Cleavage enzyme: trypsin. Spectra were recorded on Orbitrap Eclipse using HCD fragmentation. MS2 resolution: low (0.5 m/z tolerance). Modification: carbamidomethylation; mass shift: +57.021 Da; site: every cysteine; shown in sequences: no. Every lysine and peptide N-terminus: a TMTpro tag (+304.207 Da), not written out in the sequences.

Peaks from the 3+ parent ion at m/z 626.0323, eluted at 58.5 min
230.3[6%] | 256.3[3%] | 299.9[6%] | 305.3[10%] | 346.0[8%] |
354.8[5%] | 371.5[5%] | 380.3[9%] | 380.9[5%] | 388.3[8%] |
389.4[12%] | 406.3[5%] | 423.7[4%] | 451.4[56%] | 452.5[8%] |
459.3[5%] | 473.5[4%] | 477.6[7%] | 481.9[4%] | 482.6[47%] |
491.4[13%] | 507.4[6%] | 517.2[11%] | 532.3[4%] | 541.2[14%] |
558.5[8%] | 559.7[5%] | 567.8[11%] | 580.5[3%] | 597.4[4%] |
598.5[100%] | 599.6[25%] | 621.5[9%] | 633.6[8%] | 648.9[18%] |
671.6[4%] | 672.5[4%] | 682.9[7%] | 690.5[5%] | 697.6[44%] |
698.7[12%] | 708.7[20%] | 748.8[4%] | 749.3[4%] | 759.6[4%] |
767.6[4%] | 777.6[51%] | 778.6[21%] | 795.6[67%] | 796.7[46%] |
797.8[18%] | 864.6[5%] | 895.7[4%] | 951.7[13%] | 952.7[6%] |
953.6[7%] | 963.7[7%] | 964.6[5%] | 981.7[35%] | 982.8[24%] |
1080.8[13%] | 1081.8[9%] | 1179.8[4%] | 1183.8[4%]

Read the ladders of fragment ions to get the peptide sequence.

Neutral mass 1875.075 Da (precursor m/z 626.0323, 3+).

The y ladder begins at 19.018 (water plus a proton) and is read from the C-terminus:
y1 451.4: +432.4 = K(+304.21)
y2 598.5: +147.1 = F
y3 697.6: +99.1 = V
y4 796.7: +99.1 = V
y5 895.7: +99.0 = V
Taking the last y ion from MH+ leaves 980.4 = a stretch of undetermined residues

The b ions, taken from the N-terminus, build up from a proton (1.007):
b1 406.3: +405.3 = T with the terminal +304.21
b2 507.4: +101.1 = T
b3 621.5: +114.1 = N
b4 708.7: +87.2 = S
b5 795.6: +86.9 = S
b6 981.7: +186.1 = W
b7 1080.8: +99.1 = V
b8 1179.8: +99.0 = V
Gap between the last b ion and the whole peptide (MH+, less water): 678.3 = a stretch of undetermined residues

TTNSSWVVVFK is the matched peptide, and its calculated mass is 1875.075 Da.

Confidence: 99%
Identified fragments: 299.9 -> y2++ | 389.4 -> b5-H2O++ | 406.3 -> b1 | 451.4 -> y1 | 452.5 -> y1 M+1 | 482.6 -> b6-H2O++ | 491.4 -> b6++ | 507.4 -> b2 | 541.2 -> b7++ | 580.5 -> y2-H2O | 598.5 -> y2 | 599.6 -> y2 M+1 | 621.5 -> b3 | 690.5 -> b4-H2O | 697.6 -> y3 | 698.7 -> y3 M+1 | 708.7 -> b4 | 777.6 -> b5-H2O | 795.6 -> b5 | 796.7 -> y4 | 797.8 -> y4 M+1 | 895.7 -> y5 | 963.7 -> b6-H2O | 981.7 -> b6 | 982.8 -> b6 M+1 | 1080.8 -> b7 | 1179.8 -> b8